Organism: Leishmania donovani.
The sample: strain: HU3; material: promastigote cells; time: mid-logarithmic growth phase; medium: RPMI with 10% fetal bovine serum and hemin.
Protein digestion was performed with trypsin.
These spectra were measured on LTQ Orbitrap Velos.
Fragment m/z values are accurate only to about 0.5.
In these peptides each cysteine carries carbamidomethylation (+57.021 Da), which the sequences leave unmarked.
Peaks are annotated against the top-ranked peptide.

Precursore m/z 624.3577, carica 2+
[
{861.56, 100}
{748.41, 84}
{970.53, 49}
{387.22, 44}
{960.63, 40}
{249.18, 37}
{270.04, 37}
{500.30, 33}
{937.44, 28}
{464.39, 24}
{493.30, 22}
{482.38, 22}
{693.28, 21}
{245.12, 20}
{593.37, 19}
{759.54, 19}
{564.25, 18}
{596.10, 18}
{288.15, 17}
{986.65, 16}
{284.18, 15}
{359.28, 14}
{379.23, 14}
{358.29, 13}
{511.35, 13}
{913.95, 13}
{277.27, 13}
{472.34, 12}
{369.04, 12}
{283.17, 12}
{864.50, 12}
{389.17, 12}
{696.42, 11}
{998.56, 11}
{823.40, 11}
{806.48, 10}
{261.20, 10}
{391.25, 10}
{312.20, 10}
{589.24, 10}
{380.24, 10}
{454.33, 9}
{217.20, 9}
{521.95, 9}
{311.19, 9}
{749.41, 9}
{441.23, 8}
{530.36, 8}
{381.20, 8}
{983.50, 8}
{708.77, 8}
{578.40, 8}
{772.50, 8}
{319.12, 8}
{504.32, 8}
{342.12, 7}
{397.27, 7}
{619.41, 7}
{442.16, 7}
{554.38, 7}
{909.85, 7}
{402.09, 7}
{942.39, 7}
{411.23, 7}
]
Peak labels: 861.56 y7 | 748.41 y6 | 387.22 b4 | 960.63 y8 | 500.30 b5 | 482.38 b5-H2O | 245.12 y2-NH3 | 288.15 b3 | 986.65 b9 | 359.28 a4 | 749.41 y6 13C | 530.36 y9^2 | 504.32 y4-H2O | 619.41 y5
Putative IDs:
  STVVLEPFLSR	99%
Elemental formula: C57H94N14O17
Monoisotopic mass: 1246.6921 Da
Precursor mass error: +7.0 ppm
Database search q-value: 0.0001
Stretches of unproven order: S1-T2, P7-L9, S10-R11